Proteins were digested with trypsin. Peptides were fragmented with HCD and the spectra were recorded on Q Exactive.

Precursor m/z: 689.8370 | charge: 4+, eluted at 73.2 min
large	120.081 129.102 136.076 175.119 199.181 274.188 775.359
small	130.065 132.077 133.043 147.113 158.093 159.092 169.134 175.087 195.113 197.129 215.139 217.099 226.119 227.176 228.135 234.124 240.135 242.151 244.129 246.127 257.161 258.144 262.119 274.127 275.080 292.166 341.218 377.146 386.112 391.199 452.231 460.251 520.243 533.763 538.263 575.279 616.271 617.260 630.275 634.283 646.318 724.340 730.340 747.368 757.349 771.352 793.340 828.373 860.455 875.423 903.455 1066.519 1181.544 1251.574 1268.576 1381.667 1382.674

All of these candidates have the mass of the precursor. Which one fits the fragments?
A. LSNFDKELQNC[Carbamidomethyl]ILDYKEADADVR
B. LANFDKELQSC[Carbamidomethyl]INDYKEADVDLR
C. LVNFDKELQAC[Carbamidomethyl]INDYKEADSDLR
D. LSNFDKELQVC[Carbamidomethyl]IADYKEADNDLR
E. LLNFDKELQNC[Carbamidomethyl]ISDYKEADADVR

Answer: E (LLNFDKELQNC[Carbamidomethyl]ISDYKEADADVR).

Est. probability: 99%
Assigned peaks:
120.081 F immonium
133.043 C(cam) immonium
136.076 Y immonium
158.093 y1-17
175.119 y1
195.113 y3^2
199.181 a2
227.176 b2
228.135 int LN
234.124 int NF-28
240.135 int KE-18
242.151 int LQ
244.129 int DK
257.161 y2-17
258.144 int KE
262.119 int NF
274.188 y2
275.080 int NC[Carbamidomethyl]
292.166 int YK
341.218 b3
377.146 int NFD
391.199 int FDK
452.231 y8^2
460.251 y4
520.243 int FDKE
533.763 y9^2
575.279 y5
646.318 y6
757.349 y7-18
771.352 y13^2
775.359 y7
828.373 y14^2
860.455 b7
903.455 y8
1066.519 y9
1181.544 y10
1268.576 y11
1381.667 y12
1382.674 y12 isotope